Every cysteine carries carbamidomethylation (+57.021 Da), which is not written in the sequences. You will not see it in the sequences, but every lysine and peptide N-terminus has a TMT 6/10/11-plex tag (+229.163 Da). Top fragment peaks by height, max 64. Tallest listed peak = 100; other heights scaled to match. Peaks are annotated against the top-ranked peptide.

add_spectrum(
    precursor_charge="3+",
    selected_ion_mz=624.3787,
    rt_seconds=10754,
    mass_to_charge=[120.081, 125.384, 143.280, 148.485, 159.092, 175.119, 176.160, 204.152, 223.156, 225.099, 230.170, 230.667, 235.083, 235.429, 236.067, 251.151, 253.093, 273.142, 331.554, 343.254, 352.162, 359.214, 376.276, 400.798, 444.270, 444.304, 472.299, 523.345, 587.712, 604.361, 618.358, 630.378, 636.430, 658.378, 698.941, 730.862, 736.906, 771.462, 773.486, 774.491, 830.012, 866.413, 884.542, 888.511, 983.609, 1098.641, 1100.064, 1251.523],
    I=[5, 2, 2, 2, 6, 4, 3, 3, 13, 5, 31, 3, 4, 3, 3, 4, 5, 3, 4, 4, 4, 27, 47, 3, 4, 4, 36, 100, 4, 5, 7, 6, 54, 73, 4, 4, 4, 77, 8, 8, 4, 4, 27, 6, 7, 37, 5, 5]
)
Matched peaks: 376.276 -> y1 +K | 523.345 -> y2 +F | 636.430 -> y3 +L | 773.486 -> y4 +H | 888.511 -> y5 +D | 359.214 -> b1 +E | 472.299 -> b2 +I | 658.378 -> b3 +W | 771.462 -> b4 +L | 884.542 -> b5 +L | 983.609 -> b6 +V | 1098.641 -> b7 +D | 618.358 -> b8^2 +H | 444.304 -> a2 | 630.378 -> a3 | 223.156 -> int(HL-CO) | 225.099 -> int(DH-CO) | 251.151 -> int(HL) | 253.093 -> int(DH) | 352.162 -> int(VDH) | 120.081 -> Imm-F | 159.092 -> Imm-W | 230.170 -> tag ion
Best candidate: EIWLLVDHLFK
Reliability: secure
Calculated monoisotopic mass: 1870.1122 Da
Share of listed intensity explained: 86%
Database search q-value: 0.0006
Protein match: Inositol polyphosphate 5-phosphatase OCRL (OCRL, Q01968)
Taxon: Homo sapiens
Measured neutral mass: 1870.114 Da

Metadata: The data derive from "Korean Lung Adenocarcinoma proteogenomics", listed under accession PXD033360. Origin (species): Homo sapiens. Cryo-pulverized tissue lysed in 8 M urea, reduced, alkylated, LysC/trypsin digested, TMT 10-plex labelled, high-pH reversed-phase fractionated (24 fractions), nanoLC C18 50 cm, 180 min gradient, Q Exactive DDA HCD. The sample: material: lung tissue; clinical group: never-smoker lung adenocarcinoma without EGFR or ALK alteration; extract: tryptic peptides, high-pH reversed-phase fraction, global proteome; fraction: 23. Proteolytic enzyme: trypsin. The peptide ions were fragmented by HCD; the mass spectrometer was Q Exactive.